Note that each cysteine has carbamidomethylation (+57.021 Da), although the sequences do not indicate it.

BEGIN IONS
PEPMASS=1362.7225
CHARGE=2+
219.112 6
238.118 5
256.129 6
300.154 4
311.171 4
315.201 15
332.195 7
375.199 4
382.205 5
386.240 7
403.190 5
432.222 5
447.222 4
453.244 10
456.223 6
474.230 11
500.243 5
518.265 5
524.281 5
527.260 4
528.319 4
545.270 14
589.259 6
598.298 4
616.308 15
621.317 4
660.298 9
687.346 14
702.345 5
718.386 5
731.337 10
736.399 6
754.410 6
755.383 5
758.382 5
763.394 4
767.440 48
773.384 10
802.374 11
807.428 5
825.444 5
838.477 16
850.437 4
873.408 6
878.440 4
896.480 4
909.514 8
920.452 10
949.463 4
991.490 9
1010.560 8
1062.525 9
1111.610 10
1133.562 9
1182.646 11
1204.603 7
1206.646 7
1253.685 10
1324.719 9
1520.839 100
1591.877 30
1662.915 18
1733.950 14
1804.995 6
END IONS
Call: AFLADPSAFAAAAPVAAATTAAPAAAAAPAK
Posterior probability: 99%
Formula: C124H194N32O37
Calculated monoisotopic mass: 2723.4283 Da
Precursor error: +0.8 ppm
Share of listed intensity explained: 70%
Cleavages seen: 21 of 30
Neutral mass: 2723.430 Da
Interpreted peaks: 315.201 (y3 +PAK); 386.240 (y4 +A); 528.319 (y6 +AA); 767.440 (y9 +PAA); 838.477 (y10 +A); 909.514 (y11 +A); 1010.560 (y12 +T); 1111.610 (y13 +T); 1182.646 (y14 +A); 1253.685 (y15 +A); 1324.719 (y16 +A); 1520.839 (y18 +PV); 1591.877 (y19 +A); 1662.915 (y20 +A); 1733.950 (y21 +A); 1804.995 (y22 +A); 219.112 (b2 +AF); 332.195 (b3 +L); 518.265 (b5 +AD); 702.345 (b7 +PS); 773.384 (b8 +A); 920.452 (b9 +F); 991.490 (b10 +A); 1062.525 (b11 +A); 1133.562 (b12 +A); 1204.603 (b13 +A); 238.118 (int. PSA-H2O); 256.129 (int. PSA); 300.154 (int. LAD); 311.171 (int. AAAP); 382.205 (int. PAAAA); 447.222 (int. FLAD); 453.244 (int. PAAAAA); 545.270 (int. PSAFAA)

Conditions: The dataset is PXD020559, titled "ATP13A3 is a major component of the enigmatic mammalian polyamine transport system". Taxonomy: Cricetulus griseus. Sample details: strain: CHO cells; material: cells; extract: membrane fraction. Protease: trypsin. The experiment used Q Exactive HF as its mass spectrometer. The software merged each recognised isotope cluster into one peak at charge 1.